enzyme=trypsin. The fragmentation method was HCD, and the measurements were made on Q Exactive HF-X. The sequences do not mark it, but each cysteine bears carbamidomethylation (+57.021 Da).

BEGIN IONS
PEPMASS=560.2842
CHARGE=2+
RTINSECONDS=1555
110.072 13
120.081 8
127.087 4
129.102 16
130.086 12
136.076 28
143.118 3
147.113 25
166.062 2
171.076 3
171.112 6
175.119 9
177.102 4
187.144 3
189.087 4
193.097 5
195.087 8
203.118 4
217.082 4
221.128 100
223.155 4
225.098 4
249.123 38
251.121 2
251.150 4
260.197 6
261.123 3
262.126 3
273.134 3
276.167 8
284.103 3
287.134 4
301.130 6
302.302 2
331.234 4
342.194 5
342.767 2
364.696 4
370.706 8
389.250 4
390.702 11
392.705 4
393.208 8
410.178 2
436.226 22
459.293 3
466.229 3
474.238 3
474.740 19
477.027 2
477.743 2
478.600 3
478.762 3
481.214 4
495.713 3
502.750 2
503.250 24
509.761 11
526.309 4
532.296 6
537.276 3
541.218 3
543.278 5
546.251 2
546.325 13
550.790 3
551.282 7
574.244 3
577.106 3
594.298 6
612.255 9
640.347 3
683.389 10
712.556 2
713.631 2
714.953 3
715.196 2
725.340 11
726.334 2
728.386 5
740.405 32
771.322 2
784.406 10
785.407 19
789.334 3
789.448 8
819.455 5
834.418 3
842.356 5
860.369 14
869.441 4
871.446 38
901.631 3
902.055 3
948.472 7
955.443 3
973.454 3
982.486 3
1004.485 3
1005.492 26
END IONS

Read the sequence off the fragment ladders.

The 2+ precursor ion, m/z 560.2842, has neutral mass 1118.554 Da.

y ions read from the C-terminal end; the starting point is water plus a proton (19.018):
y1 147.113: +128.095 = K
y2 260.197: +113.084 = L/I
y3 331.234: +71.037 = A
y4 459.293: +128.059 = Q
y5 546.325: +87.032 = S
y6 683.389: +137.064 = H
y7 740.405: +57.016 = G
y8 871.446: +131.041 = M
MH+ exceeds the last y ion by 248.12, corresponding to tentatively F + T, order unknown

b-ion ladder, read starting at the N-terminus, from a single proton (1.007):
b2 249.123: +248.116 = tentatively F + T, order unknown
b ion 574.244: +325.121 = a gap (residues unknown)
b ion 789.334: +215.090 = tentatively N + T, or Q + S, order unknown
b ion 860.369: +71.035 = A
b ion 973.454: +113.085 = L/I
Step from the last b ion to MH+ less water: 128.10 = K

These singly charged ions give only part of the sequence: (248.116 Da)MGHSQALK. L stands for leucine or isoleucine, which have the same mass.

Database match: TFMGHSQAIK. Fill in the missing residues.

The gap of 248.116 is TF, calculated 248.116.
Peptide mass: 1118.554 Da (calculated).

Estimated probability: 99%
Peak labels: a2+ at 221.13, y8+ at 871.45, b2+ at 249.12, y7+ at 740.41, y1+ at 147.11, y8++ at 436.23, y1-H2O+ at 129.10, b8+ at 860.37, immonium H at 110.07, y5+ at 546.33, y1-NH3+ at 130.09, y9++ at 509.76, y6+ at 683.39, internal GH at 195.09, immonium F at 120.08, y7++ at 370.71, prec-H2O++ at 551.28, y2+ at 260.20, y6++ at 342.19, b8-H2O+ at 842.36, y3+ at 331.23, internal HS at 225.10, internal SQA at 287.13, b7+ at 789.33, b9+ at 973.45, b5+ at 574.24, y4+ at 459.29, b9-H2O+ at 955.44, internal GHSQ at 410.18, a5+ at 546.25, b7-H2O+ at 771.32
Likely interfering peptide: IGYGSNHLTR, charge 2, m/z 559.29; its peaks: b2+ at 171.11, y1+ at 175.12, y2+ at 276.17, y3+ at 389.25, y4+ at 526.31, y5+ at 640.35, y7+ at 784.41, y9+ at 1004.49